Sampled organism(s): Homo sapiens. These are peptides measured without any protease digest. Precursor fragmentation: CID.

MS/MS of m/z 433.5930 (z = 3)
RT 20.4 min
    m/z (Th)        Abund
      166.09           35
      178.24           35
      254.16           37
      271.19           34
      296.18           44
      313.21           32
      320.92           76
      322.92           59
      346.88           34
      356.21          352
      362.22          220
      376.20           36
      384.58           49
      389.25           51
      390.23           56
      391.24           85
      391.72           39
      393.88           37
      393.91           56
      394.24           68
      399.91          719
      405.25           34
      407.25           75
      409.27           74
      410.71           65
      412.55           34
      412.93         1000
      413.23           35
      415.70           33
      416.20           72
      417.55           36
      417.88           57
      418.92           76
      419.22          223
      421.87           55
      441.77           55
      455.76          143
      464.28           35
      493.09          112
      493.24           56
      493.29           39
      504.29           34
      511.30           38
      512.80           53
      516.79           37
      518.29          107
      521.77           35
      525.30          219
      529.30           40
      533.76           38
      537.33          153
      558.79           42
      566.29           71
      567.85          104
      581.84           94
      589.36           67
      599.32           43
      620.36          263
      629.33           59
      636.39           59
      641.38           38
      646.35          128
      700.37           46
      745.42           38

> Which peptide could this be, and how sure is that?
1. RRLQVQERLT, probability 99%

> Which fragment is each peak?
y3 389.25, y4 518.29, y5 646.35, y6 745.42, b2 313.21, b6^2 391.24, b7^2 455.76, y5-NH3 629.33, b2-NH3 296.18, b3-NH3 409.27, b4-NH3 537.33, b5-NH3 636.39, b8-NH3^2 525.30, b9-NH3^2 581.84

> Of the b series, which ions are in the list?
b2, b6 and b7.

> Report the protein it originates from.
GTP cyclohydrolase 1 (GCH1, P30793), residues 177 to 186.

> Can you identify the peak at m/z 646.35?
Identity of m/z 646.35: y5 - the last 5 residues (QERLT), charge 1+.

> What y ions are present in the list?
y3, y4, y5 and y6.